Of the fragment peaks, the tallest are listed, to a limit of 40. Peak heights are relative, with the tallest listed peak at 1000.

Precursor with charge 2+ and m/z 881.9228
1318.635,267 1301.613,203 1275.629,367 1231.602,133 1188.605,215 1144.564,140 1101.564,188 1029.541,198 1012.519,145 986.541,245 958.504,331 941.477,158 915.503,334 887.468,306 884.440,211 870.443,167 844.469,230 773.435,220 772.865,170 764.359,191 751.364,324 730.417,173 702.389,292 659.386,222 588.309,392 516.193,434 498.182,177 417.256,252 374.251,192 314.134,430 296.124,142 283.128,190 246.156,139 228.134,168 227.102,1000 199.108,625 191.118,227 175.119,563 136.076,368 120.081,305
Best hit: FAPESSDAANAGLDK(carb)AR
Confidence: medium, 65%
Lower-ranked matches: none
Neutral mass: 1761.831 Da
What each peak is: 120.081 = imm F; 175.119 = y1; 191.118 = a2; 246.156 = y2; 296.124 = int. PES-H2O; 314.134 = int. PES; 417.256 = y3; 516.193 = int. PESSD; 702.389 = y6; 764.359 = y15-NH3++; 772.865 = y15++; 870.443 = y8-NH3; 887.468 = y8; 941.477 = y9-NH3; 958.504 = y9; 1012.519 = y10-NH3; 1029.541 = y10; 1144.564 = y11; 1231.602 = y12; 1301.613 = y13-NH3; 1318.635 = y13

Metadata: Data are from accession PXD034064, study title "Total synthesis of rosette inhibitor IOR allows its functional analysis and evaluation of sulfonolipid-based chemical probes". Peptides were generated by digestion with trypsin.